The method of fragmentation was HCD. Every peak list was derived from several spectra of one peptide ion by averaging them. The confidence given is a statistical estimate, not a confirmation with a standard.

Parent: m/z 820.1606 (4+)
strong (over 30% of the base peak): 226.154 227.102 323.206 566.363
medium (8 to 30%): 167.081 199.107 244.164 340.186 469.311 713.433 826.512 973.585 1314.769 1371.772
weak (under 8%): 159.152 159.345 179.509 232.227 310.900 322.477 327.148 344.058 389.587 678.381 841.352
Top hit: SC[Carbamidomethyl]DKTHTC[Carbamidomethyl]PPCPAPELLGGPSVFLFPPKPK, probability 60%
Assigned peaks: {"internal PE-CO": 199.11, "y2-H2O": 226.15, "internal PE": 227.10, "y2": 244.16, "internal PPK": 323.21, "internal PEL": 340.19, "y4": 469.31, "y5": 566.36, "y6": 713.43, "y7": 826.51, "y8": 973.59}